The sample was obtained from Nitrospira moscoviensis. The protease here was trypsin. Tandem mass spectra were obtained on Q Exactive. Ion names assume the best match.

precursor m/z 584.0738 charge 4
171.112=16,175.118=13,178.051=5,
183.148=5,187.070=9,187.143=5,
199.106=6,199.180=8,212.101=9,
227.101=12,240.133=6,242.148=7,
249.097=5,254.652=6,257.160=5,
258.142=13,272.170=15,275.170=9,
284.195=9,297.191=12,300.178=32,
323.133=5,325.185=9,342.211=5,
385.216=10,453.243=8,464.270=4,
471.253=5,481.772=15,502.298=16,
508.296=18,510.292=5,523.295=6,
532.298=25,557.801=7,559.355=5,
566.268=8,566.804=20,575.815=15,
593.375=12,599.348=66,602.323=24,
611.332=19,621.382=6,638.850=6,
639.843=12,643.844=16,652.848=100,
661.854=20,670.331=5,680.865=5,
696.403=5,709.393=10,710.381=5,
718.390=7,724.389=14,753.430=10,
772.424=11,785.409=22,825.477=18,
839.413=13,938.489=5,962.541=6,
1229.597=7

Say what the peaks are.
internal-LG at 171.11; internal-GE at 187.07; internal-EP-CO at 199.11; internal-PGG at 212.10; internal-EP at 227.10; internal-LQ at 242.15; y2-H2O at 257.16; y2-NH3 at 258.14; y2 at 275.17; internal-LLG at 284.20; y6++ at 300.18; internal-PGGL at 325.19; b3 at 385.22; internal-PGGLQ at 453.24; b8++ at 481.77; y5 at 502.30; b9-H2O++ at 523.30; b9++ at 532.30; b10-H2O++ at 566.80; b10++ at 575.82; y6 at 599.35; b11-H2O++ at 602.32; b11++ at 611.33; b12-H2O++ at 652.85; b12++ at 661.85; b13-H2O++ at 709.39; y7-H2O at 710.38; b13++ at 718.39; y8 at 785.41; b7 at 825.48; b8 at 962.54

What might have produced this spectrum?
RIDVILDHTSATLLGEPGGLQK
Est. probability: 0.99

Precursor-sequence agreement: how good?
The deviation from the calculated m/z of 584.0760 is -3.8 ppm.

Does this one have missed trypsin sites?
1 in total, after R1.